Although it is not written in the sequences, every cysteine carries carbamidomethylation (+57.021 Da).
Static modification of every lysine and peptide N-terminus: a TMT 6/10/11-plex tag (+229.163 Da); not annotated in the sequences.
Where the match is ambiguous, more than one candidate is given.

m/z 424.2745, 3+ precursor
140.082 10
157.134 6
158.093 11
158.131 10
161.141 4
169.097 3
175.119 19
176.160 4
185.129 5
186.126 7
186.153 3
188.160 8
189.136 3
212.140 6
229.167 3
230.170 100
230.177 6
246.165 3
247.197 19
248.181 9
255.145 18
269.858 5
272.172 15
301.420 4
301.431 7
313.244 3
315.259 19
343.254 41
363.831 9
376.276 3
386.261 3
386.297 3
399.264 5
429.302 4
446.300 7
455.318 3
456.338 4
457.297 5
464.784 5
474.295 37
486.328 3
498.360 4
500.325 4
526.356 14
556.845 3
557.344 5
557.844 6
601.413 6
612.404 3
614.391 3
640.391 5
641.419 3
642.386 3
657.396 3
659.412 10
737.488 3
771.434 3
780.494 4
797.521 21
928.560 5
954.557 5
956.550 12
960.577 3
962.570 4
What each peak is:
175.119 → y1 +R
272.172 → y2 +P
797.521 → y5 +PAK
399.264 → y5 2+
928.560 → y6 +M
464.784 → y6 2+
343.254 → b1 +L
474.295 → b2 +M
642.386 → b4 +PA
500.325 → b5 2+ +K
158.093 → y1-NH3
255.145 → y2-NH3
612.404 → y3-NH3
780.494 → y5-NH3
315.259 → a1
446.300 → a2
614.391 → a4
526.356 → internal-PAK
657.396 → internal-MPAK
230.170 → whole tag
Candidate: LMPAKPR
Probability correct: 95%
Not ruled out: n/a
Error: +1.6 ppm | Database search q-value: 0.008 | Taxon: Mus musculus | Peptide ends: one end was not made by the enzyme

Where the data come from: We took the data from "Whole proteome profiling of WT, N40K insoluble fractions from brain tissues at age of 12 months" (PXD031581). Sample: Mus musculus. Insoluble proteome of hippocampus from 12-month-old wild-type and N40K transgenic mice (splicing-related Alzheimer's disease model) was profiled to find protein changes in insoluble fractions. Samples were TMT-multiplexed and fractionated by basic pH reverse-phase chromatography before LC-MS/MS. The sample: run type: fraction series; material: hippocampus; time: 12 months of age; extract: RIPA-insoluble fraction (8 M urea, 2% SDS); tmt mix: wild type and N40K transgenic; fraction: 35. Digestion was done with trypsin. The mass spectrometer used was Q Exactive HF, with HCD as the fragmentation method.